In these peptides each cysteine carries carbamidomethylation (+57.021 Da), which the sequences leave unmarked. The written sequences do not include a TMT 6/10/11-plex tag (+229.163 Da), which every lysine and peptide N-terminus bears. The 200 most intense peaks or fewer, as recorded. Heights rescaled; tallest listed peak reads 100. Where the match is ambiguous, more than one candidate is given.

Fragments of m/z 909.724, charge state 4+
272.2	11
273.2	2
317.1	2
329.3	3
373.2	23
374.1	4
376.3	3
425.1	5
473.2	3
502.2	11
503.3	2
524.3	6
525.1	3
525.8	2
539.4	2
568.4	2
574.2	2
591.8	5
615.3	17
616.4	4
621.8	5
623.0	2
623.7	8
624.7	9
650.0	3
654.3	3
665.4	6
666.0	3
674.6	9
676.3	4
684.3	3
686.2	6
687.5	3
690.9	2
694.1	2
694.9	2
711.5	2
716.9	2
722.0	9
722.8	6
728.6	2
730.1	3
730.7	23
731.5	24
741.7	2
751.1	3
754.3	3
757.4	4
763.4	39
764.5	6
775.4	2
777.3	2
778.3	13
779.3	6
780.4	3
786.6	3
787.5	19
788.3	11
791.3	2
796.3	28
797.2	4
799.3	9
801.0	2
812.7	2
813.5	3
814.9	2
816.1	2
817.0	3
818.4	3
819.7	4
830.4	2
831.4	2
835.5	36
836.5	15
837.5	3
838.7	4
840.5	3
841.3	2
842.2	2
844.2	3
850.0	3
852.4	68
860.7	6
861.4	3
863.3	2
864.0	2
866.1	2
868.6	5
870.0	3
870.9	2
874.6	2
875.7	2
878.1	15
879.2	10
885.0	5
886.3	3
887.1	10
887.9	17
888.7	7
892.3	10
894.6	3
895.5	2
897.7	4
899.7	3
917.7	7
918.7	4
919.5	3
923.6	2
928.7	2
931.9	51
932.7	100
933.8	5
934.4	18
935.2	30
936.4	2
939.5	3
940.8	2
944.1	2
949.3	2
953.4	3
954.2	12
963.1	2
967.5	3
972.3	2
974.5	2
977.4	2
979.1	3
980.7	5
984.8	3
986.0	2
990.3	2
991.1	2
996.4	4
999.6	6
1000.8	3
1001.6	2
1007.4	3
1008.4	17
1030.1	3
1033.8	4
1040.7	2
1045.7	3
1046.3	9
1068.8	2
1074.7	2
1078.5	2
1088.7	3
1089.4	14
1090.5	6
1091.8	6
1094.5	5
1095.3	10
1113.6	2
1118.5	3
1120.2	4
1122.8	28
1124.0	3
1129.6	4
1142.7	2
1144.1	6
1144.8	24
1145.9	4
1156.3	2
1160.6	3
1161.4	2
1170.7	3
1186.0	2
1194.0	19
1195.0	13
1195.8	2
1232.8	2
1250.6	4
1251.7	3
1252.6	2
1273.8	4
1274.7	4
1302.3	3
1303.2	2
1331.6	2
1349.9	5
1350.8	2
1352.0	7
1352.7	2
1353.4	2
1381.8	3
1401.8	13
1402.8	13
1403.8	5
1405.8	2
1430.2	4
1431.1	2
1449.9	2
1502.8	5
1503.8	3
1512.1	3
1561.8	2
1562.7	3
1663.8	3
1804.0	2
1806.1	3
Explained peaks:
y2 272.2
y3 373.2
y4 502.2
y5 615.3
y6 778.3
y7 835.5
y8 934.4
y11 1250.6
y16²⁺ 887.9
y17²⁺ 967.5
b3 787.5
b8²⁺ 674.6
b11²⁺ 852.4
b12²⁺ 931.9
b16²⁺ 1144.1
b17²⁺ 1194.0
y7-NH3 818.4
b9-H2O²⁺ 722.0
y3 iso1 374.1
y4 iso1 503.3
y5 iso1 616.4
y6 iso1 779.3
b3 iso1 788.3
y7 iso1 836.5
y11 iso1 1251.7
Candidate: KEACEAVTILECPPMVVCGVVGYIETPR - secure, 99%
Intensity explained: 29%

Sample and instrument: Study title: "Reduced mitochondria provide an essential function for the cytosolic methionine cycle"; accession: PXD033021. Taxon: Paratrimastix pyriformis. Experimental condition: material: cells; tmt channels: differential centrifugation subcellular fractions (LOPIT). The sample was digested using trypsin. Tandem mass spectra were obtained on Orbitrap Fusion by means of CID fragmentation. Fragment masses are of low resolution, good to about 0.5 m/z.